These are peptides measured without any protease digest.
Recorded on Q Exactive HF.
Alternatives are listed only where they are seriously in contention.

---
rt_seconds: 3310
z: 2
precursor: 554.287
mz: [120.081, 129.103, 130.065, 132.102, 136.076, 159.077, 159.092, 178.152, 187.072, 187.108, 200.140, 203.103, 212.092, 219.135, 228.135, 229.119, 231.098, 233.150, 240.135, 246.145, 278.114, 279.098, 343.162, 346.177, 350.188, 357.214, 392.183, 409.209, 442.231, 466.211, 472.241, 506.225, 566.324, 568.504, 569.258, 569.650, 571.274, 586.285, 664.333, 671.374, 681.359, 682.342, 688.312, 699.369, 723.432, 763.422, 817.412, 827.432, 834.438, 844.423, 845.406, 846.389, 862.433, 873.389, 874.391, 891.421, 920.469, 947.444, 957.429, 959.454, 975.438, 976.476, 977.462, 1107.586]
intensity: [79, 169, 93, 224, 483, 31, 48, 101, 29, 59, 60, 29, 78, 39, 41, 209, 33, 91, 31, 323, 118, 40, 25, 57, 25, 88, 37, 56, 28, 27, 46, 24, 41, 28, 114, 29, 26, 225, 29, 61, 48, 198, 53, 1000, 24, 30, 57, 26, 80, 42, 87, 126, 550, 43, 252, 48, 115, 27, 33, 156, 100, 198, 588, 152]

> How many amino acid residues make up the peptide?
9 residues.

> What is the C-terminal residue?
Leucine or isoleucine (L/I)

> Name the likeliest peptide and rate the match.
#1 KEVDNLYNI (0.99)

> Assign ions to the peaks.
y1 132.102, imm. Y 136.076, y2-H2O 228.135, y2-NH3 229.119, b2-H2O 240.135, y2 246.145, YN internal 278.114, DNL internal 343.162, b6^2 350.188, b3 357.214, y3-NH3 392.183, y3 409.209, VDNL internal 442.231, b4 472.241, DNLY internal 506.225, b5-NH3 569.258, b5 586.285, a6 671.374, b6-H2O 681.359, b6-NH3 682.342, b6 699.369, a7 834.438, b7-H2O 844.423, b7-NH3 845.406, b7 862.433, b8-NH3 959.454, b8 976.476

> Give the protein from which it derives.
Borealin (CDCA8, Q53HL2), residues 48 to 56.

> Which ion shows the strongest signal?
Identity of m/z 699.369: b6 - the first 6 residues (KEVDNL), charge 1+.